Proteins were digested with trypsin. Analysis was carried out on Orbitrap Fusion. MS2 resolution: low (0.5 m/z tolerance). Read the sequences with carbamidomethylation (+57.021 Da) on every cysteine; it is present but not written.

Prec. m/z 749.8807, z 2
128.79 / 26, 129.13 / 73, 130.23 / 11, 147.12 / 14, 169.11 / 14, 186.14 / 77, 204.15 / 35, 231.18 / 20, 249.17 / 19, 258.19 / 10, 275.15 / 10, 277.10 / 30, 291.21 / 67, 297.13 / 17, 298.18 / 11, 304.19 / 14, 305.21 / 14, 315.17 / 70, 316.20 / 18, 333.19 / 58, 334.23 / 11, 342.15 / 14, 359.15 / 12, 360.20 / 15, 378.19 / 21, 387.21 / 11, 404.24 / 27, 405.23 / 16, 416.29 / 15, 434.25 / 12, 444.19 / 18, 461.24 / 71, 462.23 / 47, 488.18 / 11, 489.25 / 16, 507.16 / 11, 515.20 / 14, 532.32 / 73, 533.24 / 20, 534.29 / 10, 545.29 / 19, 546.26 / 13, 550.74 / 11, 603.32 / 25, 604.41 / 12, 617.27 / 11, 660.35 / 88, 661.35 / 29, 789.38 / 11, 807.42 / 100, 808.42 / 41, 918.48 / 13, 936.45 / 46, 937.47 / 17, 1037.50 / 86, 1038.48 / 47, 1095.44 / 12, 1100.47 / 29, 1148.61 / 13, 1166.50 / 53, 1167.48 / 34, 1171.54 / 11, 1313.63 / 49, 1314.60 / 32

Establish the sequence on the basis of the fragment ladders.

The precursor's neutral mass is 1497.747 Da, given m/z 749.8807 and charge 2+.

Series: y; read from: C-terminus; start: water plus a proton (19.018):
y1 147.12: +128.10 = K/Q
y2 204.15: +57.03 = G
y3 291.21: +87.06 = S
y4 404.24: +113.03 = L/I
y5 461.24: +57.00 = G
y6 532.32: +71.08 = A
y7 603.32: +71.00 = A
y8 660.35: +57.03 = G
y9 807.42: +147.07 = F
y10 936.45: +129.03 = E
y11 1037.50: +101.05 = T
y12 1166.50: +129.00 = E
y13 1313.63: +147.13 = F
What is left from the last y ion to MH+: 185.12 = a gap that could be A + N, or G + K/Q

b fragments, read from the N-terminus, starting with one proton (1.007):
b2 186.14: +185.13 = a gap that could be A + N, or G + K/Q
b3 333.19: +147.05 = F
b ion 1095.44: +762.25 = residues left unassigned

That gives [185.13]FETEFGAAGLSG(K/Q); these steps do not settle the rest. Mass does not tell L from I, so L stands for either.

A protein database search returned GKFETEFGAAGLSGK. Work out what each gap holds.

The gap of 185.13 is GK, calculated 185.116.
Whole peptide: calculated 1497.746 Da, measured 1497.747.

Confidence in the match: firm
Peak assignments: 129.13 (y1-18), 147.12 (y1), 169.11 (b2-17), 186.14 (b2), 204.15 (y2), 291.21 (y3), 305.21 (a3), 315.17 (b3-18), 333.19 (b3), 387.21 (y4-17), 404.24 (y4), 434.25 (a4), 444.19 (b4-18 or y5-17), 461.24 (y5), 515.20 (y6-17), 532.32 (y6), 533.24 (y6 isotope), 545.29 (b5-18), 603.32 (y7), 604.41 (y7 isotope), 660.35 (y8), 661.35 (y8 isotope), 789.38 (y9-18), 807.42 (y9), 808.42 (y9 isotope), 918.48 (y10-18), 936.45 (y10), 937.47 (y10 isotope), 1037.50 (y11), 1095.44 (b11), 1166.50 (y12), 1167.48 (y12 isotope), 1313.63 (y13), 1314.60 (y13 isotope)